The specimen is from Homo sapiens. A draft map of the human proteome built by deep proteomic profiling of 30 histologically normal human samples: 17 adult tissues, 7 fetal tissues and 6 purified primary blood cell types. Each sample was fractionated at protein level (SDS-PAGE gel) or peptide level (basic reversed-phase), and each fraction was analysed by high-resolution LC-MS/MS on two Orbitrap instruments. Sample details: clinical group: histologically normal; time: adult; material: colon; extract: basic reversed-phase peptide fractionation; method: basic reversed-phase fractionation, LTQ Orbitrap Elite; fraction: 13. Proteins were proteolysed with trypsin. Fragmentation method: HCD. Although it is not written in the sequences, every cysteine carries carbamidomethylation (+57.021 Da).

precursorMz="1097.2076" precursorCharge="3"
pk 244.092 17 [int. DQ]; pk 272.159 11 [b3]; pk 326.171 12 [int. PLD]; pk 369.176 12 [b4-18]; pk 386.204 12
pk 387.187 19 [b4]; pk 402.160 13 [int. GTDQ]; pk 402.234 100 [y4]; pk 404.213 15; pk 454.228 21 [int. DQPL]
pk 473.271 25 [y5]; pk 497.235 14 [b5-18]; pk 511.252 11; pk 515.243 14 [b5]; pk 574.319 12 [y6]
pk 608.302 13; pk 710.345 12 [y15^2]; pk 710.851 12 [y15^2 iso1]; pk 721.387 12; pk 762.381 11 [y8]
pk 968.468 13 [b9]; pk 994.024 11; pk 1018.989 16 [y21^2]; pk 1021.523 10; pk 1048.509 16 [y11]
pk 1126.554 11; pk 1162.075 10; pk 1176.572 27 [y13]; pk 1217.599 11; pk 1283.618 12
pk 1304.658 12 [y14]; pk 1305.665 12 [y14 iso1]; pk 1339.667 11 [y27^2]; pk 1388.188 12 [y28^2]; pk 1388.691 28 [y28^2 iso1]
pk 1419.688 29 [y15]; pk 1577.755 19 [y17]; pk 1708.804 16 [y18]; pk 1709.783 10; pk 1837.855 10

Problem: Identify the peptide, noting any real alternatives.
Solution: LGTDQPLDQATISLQMGTN[+0.9840]KGASQAGMTAPGTK (0.99)

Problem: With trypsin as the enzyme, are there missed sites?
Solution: Count: 1. Location: after K20.

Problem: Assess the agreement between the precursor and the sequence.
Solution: The calculated value is m/z 1097.2061, and the resulting error is +1.3 ppm.

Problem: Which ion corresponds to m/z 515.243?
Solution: The signal at m/z 515.243 is annotated b5: the first 5 residues (LGTDQ), charge 1+.

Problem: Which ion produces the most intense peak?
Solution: What appears at m/z 402.234 is y4, namely the last 4 residues (PGTK), charge 1+.